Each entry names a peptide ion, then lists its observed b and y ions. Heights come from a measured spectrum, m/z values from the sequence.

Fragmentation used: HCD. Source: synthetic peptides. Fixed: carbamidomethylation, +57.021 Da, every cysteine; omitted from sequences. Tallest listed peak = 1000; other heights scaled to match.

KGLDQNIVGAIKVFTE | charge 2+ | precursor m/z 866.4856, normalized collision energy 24
668.901   1000 [b(13)++]
742.435   500 [b(14)++]
792.959   333 [b(15)++]
868.489   167 [b(8)]
1109.631   333 [b(11)]

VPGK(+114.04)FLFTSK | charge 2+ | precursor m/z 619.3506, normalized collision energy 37
147.113   250 [y(1)]
197.128   70 [b(2)]
234.145   430 [y(2)]
254.150   20 [b(3)]
335.193   330 [y(3)]
482.261   300 [y(4)]
492.779   40 [y(7)++]
496.288   50 [b(4)]
521.290   20 [y(8)++]
546.298   10 [b(9)++]
569.816   1000 [y(9)++]
595.345   200 [y(5)]
643.356   30 [b(5)]
742.413   300 [y(6)]
756.440   40 [b(6)]
903.509   20 [b(7)]
984.551   110 [y(7)]
1041.573   330 [y(8)]
1138.625   120 [y(9)]

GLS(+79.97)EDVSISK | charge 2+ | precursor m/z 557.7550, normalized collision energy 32
147.113   570 [y(1)]
171.113   370 [b(2)]
234.145   1000 [y(2)]
338.111   80 [b(3)]
347.229   260 [y(3)]
434.261   750 [y(4)]
533.329   640 [y(5)]
648.356   980 [y(6)]
777.399   390 [y(7)]
944.397   490 [y(8)]

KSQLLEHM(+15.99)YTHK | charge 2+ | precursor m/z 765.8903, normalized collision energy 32
147.113   492 [y(1)]
284.172   1000 [y(2)]
344.193   308 [b(3)]
385.219   492 [y(3)]
457.277   584 [b(4)]
548.283   631 [y(4)]
570.361   369 [b(5)]
594.298   354 [y(9)++]
658.327   323 [y(10)++]
692.838   369 [b(11)++]
695.318   369 [y(5)]
699.404   538 [b(6)]
701.843   923 [y(11)++]
832.377   738 [y(6)]
836.462   477 [b(7)]
961.420   938 [y(7)]
1074.504   815 [y(8)]
1247.609   431 [b(10)]
1384.668   292 [b(11)]

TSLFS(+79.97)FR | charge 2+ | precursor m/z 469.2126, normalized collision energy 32
175.119   400 [y(1)]
189.087   1000 [b(2)]
318.631   80 [y(4)++]
322.187   450 [y(2)]
375.173   60 [y(5)++]
489.186   220 [y(3)]
636.254   190 [y(4)]
749.338   160 [y(5)]
836.370   80 [y(6)]

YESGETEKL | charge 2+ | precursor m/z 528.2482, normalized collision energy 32
132.102   20 [y(1)]
260.197   270 [y(2)]
293.113   420 [b(2)]
380.145   30 [b(3)]
389.239   80 [y(3)]
490.287   130 [y(4)]
619.330   30 [y(5)]
676.351   120 [y(6)]
763.383   1000 [y(7)]
892.426   300 [y(8)]

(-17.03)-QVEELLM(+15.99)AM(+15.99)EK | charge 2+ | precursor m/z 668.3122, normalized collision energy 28
147.113   80 [y(1)]
211.108   230 [b(2)]
276.155   90 [y(2)]
340.150   470 [b(3)]
377.677   80 [y(6)++]
423.191   190 [y(3)]
434.219   100 [y(7)++]
469.193   890 [b(4)]
494.228   500 [y(4)]
498.741   40 [y(8)++]
563.262   10 [y(9)++]
582.277   360 [b(5)]
641.263   840 [y(5)]
695.361   140 [b(6)]
754.347   1000 [y(6)]
842.396   40 [b(7)]
867.431   400 [y(7)]
996.474   150 [y(8)]
1125.517   20 [y(9)]